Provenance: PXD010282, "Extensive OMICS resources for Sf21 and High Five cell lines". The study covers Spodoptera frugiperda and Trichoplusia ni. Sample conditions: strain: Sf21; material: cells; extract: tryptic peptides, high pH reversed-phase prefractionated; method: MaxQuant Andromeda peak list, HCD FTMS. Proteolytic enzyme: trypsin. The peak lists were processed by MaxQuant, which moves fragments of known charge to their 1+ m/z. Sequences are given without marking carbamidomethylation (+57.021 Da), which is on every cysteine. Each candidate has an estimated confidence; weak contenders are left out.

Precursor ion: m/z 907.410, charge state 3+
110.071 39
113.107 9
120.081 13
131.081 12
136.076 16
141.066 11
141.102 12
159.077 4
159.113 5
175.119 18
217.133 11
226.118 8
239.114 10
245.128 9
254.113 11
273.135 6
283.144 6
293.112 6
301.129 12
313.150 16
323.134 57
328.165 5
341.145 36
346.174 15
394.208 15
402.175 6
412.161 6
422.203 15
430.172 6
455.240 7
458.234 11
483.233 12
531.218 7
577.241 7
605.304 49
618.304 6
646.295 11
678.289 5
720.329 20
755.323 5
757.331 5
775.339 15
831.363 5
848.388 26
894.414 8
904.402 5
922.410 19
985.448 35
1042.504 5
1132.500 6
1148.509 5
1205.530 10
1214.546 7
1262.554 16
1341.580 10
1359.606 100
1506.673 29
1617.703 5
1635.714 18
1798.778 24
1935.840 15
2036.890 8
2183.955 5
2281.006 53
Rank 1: (pyro)-QAASVPFTHYEFPGGYHQDFGPER - near certain, 99%
PTMs: cyclisation to pyroglutamate on the N-terminus | Chemical formula: C126H166N32O37 | Theoretical neutral mass: 2719.2092 Da | Intensity explained: 87% | Cleavages seen: 19 of 23 | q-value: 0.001 | Observed mass: 2719.208 Da | Order not shown by the fragments: Q1-A3, G21-E23
Peak annotations: 175.119 is y1, 458.234 is y4, 605.304 is y5, 720.329 is y6, 848.388 is y7, 985.448 is y8, 1148.509 is y9, 1205.530 is y10, 1262.554 is y11, 1359.606 is y12, 1506.673 is y13, 1635.714 is y14, 1798.778 is y15, 1935.840 is y16, 2036.890 is y17, 2183.955 is y18, 2281.006 is y19, 254.113 is b3, 341.145 is b4, 1214.546 is b11, 831.363 is y7-NH3, 1617.703 is y14-H2O, 1132.500 is y19-NH3++, 323.134 is b4-H2O, 422.203 is b5-H2O, 226.118 is a3, 313.150 is a4, 131.081 is int(AS-CO), 141.066 is int(AS-H2O), 159.077 is int(AS), 217.133 is int(PF-CO), 239.114 is int(TH), 245.128 is int(PF), 273.135 is int(HY-CO), 293.112 is int(YE), 301.129 is int(HY), 328.165 is int(PFT-H2O), 346.174 is int(PFT), 402.175 is int(THY), 412.161 is int(HYE-H2O), 430.172 is int(HYE), 483.233 is int(PFTH), 531.218 is int(THYE), 577.241 is int(HYEF), 646.295 is int(PFTHY), 775.339 is int(PFTHYE), 110.071 is Imm-H, 120.081 is Imm-F, 136.076 is Imm-Y